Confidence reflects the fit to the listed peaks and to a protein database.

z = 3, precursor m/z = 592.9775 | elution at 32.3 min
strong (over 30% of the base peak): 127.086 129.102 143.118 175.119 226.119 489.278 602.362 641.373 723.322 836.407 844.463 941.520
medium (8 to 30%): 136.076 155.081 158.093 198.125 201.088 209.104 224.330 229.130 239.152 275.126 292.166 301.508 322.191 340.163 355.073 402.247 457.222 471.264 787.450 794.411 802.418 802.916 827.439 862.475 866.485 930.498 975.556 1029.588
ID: (+57.02)-VYHHEIPGGQLSNLR
Match probability: 60%
Lower-ranked matches: VYH(+57.02)HEIPGGQLSNLR (confidence 15%)
Neutral mass: 1775.911 Da
Fragment matches for the leading candidate:
127.086	int(PG-CO)
129.102	a1
136.076	Y immonium
155.081	int(PG)
158.093	y1-NH3
175.119	y1
275.126	int(HH)
292.166	a2
340.163	int(PGGQ)
402.247	y3
457.222	b3
471.264	y9++
489.278	y4
602.362	y5
723.322	b5
787.450	y7
827.439	y8-NH3
836.407	b6
844.463	y8
941.520	y9

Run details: Species of origin: Streptomyces peucetius subsp. caesius. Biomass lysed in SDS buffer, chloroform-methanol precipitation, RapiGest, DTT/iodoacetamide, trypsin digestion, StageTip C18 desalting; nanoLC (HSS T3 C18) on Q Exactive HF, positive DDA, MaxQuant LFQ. Cleavage enzyme: trypsin. Instrument used: Q Exactive HF. Fragmentation used: HCD.